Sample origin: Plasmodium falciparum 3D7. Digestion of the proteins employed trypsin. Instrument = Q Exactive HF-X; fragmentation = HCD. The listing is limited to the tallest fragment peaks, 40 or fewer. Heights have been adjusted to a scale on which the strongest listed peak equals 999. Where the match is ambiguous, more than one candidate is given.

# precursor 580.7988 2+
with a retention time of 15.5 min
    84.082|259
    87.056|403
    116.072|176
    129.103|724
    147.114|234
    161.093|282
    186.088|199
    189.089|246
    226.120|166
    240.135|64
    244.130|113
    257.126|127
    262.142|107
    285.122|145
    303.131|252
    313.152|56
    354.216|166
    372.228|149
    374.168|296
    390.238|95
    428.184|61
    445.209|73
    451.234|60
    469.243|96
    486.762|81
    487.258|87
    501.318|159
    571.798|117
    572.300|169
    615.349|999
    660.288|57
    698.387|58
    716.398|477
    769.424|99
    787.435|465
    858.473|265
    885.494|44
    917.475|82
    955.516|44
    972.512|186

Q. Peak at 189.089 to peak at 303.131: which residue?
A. Spacing 114.042 -> asparagine (N), residue mass 114.043.

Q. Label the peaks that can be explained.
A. 84.08 = imm. K-NH3; 87.06 = imm. N; 129.10 = y1-H2O; 147.11 = y1; 161.09 = a2; 186.09 = internal-NA; 189.09 = b2; 226.12 = internal-PGA; 244.13 = y2-H2O; 257.13 = internal-NAA; 262.14 = y2; 285.12 = b3-H2O; 303.13 = b3; 354.22 = internal-PGAK; 372.23 = y3-H2O; 374.17 = b4; 390.24 = y3; 428.18 = b5-NH3; 445.21 = b5; 469.24 = internal-PGAKD; 486.76 = y10^2+; 487.26 = y10^2+ isotope; 571.80 = precursor-H2O^2+; 615.35 = y6; 698.39 = y7-H2O; 716.40 = y7; 769.42 = y8-H2O; 787.44 = y8; 858.47 = y9; 972.51 = y10

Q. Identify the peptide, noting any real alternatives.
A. STNAATPGAKDK (firm, 99%)

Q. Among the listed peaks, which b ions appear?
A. b2, b3, b4 and b5.

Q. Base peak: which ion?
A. m/z 615.349 is identified as y6, representing the last 6 residues (PGAKDK), charge 1+.

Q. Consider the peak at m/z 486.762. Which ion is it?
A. What appears at m/z 486.762 is y10^2+, namely the last 10 residues (NAATPGAKDK), charge 2+.

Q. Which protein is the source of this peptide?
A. Knob-associated histidine-rich protein (PF3D7_0202000, Q9TY99), residues 501 to 512.